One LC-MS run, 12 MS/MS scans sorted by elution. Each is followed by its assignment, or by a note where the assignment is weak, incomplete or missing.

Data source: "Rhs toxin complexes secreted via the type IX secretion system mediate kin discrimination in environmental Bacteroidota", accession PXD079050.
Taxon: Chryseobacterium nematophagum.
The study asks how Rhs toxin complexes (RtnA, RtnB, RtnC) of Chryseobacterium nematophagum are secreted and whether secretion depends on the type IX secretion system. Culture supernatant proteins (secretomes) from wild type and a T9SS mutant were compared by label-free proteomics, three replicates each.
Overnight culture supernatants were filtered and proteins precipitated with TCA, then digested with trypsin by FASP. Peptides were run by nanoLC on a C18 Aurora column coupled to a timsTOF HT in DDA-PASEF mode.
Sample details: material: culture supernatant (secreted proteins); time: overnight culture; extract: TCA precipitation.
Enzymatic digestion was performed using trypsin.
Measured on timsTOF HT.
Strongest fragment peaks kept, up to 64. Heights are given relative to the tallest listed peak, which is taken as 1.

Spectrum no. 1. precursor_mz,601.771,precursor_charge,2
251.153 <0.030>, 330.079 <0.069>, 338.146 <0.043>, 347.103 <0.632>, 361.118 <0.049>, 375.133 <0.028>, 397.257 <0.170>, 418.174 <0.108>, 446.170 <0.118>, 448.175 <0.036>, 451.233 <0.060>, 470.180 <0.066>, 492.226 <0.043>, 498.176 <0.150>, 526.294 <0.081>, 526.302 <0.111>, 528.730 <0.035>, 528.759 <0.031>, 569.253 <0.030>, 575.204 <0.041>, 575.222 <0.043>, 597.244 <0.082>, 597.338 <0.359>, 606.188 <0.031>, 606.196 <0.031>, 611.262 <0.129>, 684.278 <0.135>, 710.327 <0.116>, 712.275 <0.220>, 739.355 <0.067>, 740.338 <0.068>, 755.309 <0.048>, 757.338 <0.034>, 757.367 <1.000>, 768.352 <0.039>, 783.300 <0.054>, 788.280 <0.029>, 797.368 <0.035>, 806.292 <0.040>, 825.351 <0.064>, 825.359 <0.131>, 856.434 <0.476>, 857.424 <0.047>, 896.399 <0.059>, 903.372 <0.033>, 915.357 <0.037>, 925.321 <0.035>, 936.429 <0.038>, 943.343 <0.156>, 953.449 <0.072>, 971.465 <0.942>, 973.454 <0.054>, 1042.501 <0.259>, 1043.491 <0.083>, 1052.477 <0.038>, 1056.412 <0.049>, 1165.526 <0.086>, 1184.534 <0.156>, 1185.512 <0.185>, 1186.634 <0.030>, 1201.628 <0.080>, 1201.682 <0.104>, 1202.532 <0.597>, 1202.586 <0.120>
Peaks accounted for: 397.257 y3, 526.302 y4, 597.338 y5, 757.367 y6, 856.434 y7, 971.465 y8, 1042.501 y9, 347.103 b3, 446.170 b4, 606.196 b5, 806.292 b7, 943.343 b8, 739.355 y6-H2O, 740.338 y6-NH3, 953.449 y8-H2O, 788.280 b7-H2O, 925.321 b8-H2O, 418.174 a4, 1202.532 precursor, 251.153 int HL, 338.146 int AEH, 361.118 int C[Carbamidomethyl]AE, 375.133 int DVC[Carbamidomethyl], 451.233 int AEHL, 498.176 int C[Carbamidomethyl]AEH
Call: C[Carbamidomethyl]ADVC[Carbamidomethyl]AEHLK
Reliability: 0.99

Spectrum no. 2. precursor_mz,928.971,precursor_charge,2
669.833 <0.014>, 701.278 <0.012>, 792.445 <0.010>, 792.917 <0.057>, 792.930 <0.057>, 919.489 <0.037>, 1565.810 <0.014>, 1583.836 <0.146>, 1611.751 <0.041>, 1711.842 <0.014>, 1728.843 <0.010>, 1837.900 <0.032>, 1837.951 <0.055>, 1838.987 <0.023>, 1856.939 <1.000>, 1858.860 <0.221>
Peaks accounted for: 1583.836 y14, 701.278 b7, 1611.751 b15, 1565.810 y14-H2O, 1856.939 precursor
Call: GTDPNTDAEITRKPDVK
Reliability: 0.60

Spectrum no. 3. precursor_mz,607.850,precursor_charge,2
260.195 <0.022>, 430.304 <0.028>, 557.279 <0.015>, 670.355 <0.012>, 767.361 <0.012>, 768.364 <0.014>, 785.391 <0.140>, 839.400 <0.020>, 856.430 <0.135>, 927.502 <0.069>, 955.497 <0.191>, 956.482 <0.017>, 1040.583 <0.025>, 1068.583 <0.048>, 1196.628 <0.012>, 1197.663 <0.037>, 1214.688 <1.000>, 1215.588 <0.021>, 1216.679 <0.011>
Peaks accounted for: 260.195 y2, 430.304 y4, 557.279 b5, 785.391 b7, 856.430 b8, 955.497 b9, 1068.583 b10, 768.364 b7-NH3, 839.400 b8-NH3, 927.502 a9, 1040.583 a10, 1214.688 precursor
Call: NRQGTIDAVIK
Reliability: 0.99

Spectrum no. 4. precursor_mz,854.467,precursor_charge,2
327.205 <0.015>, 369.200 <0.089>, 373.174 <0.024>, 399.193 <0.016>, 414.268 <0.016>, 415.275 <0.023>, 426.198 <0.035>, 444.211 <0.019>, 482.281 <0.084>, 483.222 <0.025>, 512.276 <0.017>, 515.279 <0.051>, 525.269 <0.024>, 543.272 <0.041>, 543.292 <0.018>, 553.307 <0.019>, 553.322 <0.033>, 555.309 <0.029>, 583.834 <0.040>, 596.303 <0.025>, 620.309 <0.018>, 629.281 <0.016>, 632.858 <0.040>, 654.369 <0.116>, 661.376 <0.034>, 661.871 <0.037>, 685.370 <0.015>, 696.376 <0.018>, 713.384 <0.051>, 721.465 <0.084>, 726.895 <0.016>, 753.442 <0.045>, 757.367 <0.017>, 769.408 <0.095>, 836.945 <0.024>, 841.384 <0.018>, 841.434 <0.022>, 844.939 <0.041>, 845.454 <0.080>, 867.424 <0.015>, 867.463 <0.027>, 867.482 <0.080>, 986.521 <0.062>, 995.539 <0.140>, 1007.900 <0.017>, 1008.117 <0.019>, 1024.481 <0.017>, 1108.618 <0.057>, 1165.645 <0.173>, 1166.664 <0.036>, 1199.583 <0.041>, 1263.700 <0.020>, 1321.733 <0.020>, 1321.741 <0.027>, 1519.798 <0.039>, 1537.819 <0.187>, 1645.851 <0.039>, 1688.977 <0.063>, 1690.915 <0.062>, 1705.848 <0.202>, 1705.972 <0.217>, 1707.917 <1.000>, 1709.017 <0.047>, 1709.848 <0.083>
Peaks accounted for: 369.200 y3, 482.281 y4, 553.322 y5, 654.369 y6, 753.442 y7, 867.482 y8, 995.539 y9, 1108.618 y10, 1165.645 y11, 632.858 y12++, 1321.733 y13, 661.376 y13++, 1537.819 y15, 769.408 y15++, 444.211 b5, 543.272 b6, 713.384 b8, 841.434 b9, 1519.798 y15-H2O, 426.198 b5-H2O, 525.269 b6-H2O, 515.279 a6, 845.454 precursor-H2O++, 1707.917 precursor, 327.205 int GVGL, 373.174 int VSEG
Call: AVSEGVGLQNVTAIHGR
Reliability: 0.99

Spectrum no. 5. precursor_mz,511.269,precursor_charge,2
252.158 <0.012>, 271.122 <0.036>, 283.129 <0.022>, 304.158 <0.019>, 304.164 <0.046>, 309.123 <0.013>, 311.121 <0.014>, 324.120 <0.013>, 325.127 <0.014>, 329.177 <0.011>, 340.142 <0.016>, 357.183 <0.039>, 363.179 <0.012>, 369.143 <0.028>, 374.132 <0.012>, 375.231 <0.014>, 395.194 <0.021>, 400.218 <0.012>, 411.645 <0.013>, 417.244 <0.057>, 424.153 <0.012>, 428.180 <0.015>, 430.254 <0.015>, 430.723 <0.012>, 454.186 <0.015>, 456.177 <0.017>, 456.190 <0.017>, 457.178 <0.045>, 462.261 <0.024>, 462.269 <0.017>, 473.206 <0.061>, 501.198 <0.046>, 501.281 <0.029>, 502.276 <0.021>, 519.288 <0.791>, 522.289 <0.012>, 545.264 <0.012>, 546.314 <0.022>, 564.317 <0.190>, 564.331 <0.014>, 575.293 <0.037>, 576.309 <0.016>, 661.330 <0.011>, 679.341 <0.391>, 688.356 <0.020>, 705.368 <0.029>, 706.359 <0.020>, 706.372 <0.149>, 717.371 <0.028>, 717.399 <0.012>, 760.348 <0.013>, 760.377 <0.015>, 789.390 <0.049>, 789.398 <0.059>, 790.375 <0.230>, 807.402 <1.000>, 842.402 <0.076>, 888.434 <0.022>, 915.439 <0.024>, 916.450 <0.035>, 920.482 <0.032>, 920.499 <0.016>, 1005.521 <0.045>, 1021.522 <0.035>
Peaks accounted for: 304.164 y2, 417.244 y3, 564.317 y4, 679.341 y5, 807.402 y6, 920.482 y7, 400.218 y3-NH3, 546.314 y4-H2O, 661.330 y5-H2O, 789.390 y6-H2O, 790.375 y6-NH3, 395.194 y6-H2O++
Call: TLQDFIER
Reliability: 0.99

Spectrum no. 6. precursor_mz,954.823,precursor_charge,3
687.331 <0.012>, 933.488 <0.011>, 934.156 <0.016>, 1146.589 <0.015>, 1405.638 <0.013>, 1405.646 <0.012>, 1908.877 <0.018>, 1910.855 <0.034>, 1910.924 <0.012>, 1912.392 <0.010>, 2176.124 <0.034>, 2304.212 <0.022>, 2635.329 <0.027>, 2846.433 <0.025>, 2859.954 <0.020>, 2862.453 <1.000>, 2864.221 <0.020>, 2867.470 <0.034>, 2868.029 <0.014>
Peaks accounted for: 1146.589 y11, 2176.124 y20, 2304.212 y21, 2635.329 y24, 687.331 b6, 1405.638 b12, 933.488 precursor-CH4SO+++, 2862.453 precursor
Call: NITDDKPFVNNM[Oxidation]IVVGASTNKNDALR
Reliability: 0.60

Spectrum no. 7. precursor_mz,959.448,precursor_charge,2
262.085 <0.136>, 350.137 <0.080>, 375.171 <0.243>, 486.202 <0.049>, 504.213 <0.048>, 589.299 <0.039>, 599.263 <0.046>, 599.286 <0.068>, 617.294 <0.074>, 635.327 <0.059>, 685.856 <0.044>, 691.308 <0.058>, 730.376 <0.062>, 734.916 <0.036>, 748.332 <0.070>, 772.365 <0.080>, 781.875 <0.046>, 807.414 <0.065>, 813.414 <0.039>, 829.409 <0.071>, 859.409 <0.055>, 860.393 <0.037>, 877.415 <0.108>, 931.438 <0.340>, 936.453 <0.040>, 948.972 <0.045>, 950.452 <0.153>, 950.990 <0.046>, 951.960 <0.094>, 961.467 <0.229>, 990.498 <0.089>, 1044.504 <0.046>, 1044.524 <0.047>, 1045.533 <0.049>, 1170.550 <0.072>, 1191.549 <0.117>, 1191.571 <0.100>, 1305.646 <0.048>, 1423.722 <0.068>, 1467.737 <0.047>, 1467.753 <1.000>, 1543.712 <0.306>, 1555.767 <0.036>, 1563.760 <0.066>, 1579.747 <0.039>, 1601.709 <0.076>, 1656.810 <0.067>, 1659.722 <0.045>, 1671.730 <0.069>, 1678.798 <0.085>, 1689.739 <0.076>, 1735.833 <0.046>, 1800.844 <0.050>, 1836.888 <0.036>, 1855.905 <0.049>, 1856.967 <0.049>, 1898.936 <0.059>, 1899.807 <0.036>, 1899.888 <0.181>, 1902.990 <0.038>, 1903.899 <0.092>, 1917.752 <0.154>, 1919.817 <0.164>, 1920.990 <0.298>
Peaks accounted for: 635.327 y5, 807.414 y7, 936.453 y8, 1170.550 y10, 1543.712 y13, 772.365 y13++, 1656.810 y14, 262.085 b2, 375.171 b3, 748.332 b6, 950.452 precursor-H2O++
Call: NM[Oxidation]IPFESFEATQFNAR
Reliability: 0.90

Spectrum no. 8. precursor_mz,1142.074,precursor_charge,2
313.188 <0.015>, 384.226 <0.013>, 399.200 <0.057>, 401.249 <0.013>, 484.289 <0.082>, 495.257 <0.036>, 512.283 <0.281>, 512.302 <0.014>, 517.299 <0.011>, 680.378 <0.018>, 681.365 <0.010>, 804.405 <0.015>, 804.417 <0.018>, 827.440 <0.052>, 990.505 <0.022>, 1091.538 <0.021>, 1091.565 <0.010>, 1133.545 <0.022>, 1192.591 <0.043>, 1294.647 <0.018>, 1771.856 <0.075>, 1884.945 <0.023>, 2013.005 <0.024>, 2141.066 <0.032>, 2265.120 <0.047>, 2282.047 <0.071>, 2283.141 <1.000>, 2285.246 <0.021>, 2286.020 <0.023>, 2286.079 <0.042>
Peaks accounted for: 517.299 y5, 804.405 y8, 1192.591 y12, 1771.856 y17, 1884.945 y18, 2013.005 y20, 2141.066 y21, 399.200 b5, 512.283 b6, 680.378 b8, 827.440 b9, 990.505 b10, 1091.565 b11, 495.257 b6-NH3, 484.289 a6, 1133.545 precursor-NH3++, 2283.141 precursor
Call: AAQAGIPAFYTPAGYGTEIAEGK
Reliability: 0.90

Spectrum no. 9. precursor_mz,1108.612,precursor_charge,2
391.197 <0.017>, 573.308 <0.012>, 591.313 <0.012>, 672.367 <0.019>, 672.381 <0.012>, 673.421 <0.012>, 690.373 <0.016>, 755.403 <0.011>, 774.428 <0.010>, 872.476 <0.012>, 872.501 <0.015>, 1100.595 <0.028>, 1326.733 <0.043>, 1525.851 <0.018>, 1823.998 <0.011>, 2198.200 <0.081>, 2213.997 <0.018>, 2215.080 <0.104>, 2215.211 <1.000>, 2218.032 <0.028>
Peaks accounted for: 673.421 y6, 1326.733 y12, 391.197 b3, 591.313 b5, 690.373 b6, 755.403 y14-NH3++, 573.308 b5-H2O, 672.367 b6-H2O, 872.476 b8-H2O
Call: QYVLSVTVPNEVVDKVVAEK
Reliability: 0.90

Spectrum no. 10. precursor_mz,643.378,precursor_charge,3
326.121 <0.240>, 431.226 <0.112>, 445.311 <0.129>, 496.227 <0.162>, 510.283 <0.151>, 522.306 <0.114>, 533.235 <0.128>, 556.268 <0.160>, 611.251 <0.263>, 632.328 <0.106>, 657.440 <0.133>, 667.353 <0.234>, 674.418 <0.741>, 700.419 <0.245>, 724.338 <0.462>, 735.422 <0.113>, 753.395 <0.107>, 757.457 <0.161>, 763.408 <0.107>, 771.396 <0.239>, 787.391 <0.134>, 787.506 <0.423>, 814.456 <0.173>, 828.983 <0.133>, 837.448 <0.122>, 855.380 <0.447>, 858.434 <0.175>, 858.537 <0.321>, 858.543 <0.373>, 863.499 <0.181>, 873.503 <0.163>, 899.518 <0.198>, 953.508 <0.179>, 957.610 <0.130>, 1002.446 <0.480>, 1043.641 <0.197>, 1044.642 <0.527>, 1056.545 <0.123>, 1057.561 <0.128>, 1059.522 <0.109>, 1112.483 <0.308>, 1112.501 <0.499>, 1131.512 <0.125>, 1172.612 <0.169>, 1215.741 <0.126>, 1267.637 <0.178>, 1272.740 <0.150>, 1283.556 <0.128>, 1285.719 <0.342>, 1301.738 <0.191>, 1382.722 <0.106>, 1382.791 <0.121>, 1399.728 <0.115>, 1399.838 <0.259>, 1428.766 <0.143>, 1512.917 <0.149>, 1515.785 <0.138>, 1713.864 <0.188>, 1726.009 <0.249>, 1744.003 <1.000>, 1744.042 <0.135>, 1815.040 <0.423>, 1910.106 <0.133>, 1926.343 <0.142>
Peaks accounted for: 445.311 y4, 674.418 y7, 787.506 y8, 858.543 y9, 957.610 y10, 1044.642 y11, 1399.838 y15, 700.419 y15++, 1512.917 y16, 828.983 y18++, 1744.003 y19, 1815.040 y20, 771.396 b9, 1382.791 y15-NH3, 863.499 y19-H2O++, 899.518 y20-NH3++, 753.395 b9-H2O, 953.508 b11-H2O
Call: IASGSLGQGLSVALGTALGKK
Reliability: 0.99

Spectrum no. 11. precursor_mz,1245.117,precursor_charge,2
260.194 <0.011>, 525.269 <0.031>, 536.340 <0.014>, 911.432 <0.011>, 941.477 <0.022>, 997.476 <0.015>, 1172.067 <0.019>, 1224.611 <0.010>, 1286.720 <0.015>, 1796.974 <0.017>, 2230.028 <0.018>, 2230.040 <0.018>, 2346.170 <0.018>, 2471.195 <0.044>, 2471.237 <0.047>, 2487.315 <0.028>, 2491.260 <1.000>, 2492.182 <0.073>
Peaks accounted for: 260.194 y2, 536.340 y4, 1286.720 y11, 1796.974 y15, 2230.028 b19, 1172.067 b20++
Call: EFSVDDFSLYPNPAKNELYLK
Reliability: 0.90

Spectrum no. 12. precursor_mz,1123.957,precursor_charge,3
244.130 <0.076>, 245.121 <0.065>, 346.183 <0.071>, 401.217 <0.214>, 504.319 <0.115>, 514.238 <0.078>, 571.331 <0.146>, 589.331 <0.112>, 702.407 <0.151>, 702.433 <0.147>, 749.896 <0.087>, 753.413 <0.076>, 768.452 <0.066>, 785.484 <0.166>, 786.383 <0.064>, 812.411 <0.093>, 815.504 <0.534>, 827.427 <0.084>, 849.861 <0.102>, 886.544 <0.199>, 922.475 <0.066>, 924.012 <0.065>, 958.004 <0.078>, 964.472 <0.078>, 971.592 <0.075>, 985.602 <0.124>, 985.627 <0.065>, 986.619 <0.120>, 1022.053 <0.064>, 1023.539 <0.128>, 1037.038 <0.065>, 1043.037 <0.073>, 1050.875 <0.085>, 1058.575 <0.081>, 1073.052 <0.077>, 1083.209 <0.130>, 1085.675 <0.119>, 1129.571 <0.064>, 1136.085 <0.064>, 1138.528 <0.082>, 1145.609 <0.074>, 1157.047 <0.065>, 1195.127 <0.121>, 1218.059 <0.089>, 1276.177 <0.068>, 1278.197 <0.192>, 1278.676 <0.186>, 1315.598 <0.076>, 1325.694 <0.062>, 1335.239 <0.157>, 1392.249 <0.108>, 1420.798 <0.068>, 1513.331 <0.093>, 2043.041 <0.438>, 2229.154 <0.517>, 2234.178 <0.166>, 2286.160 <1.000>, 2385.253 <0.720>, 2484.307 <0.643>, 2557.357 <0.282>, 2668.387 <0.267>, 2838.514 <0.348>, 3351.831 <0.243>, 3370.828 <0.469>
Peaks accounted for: 753.413 y7, 922.475 y17++, 958.004 y18++, 2043.041 y19, 2229.154 y21, 2286.160 y22, 2385.253 y23, 2484.307 y24, 1278.197 y25++, 2668.387 y26, 2838.514 y28, 589.331 b6, 702.407 b7, 815.504 b8, 886.544 b9, 985.602 b10, 1325.694 y26-H2O++, 401.217 b4-H2O, 571.331 b6-H2O, 244.130 int VGS
Call: SLFAIGLLAVVGSVQAQNVLVHVDDAATTFVSK
Reliability: 0.90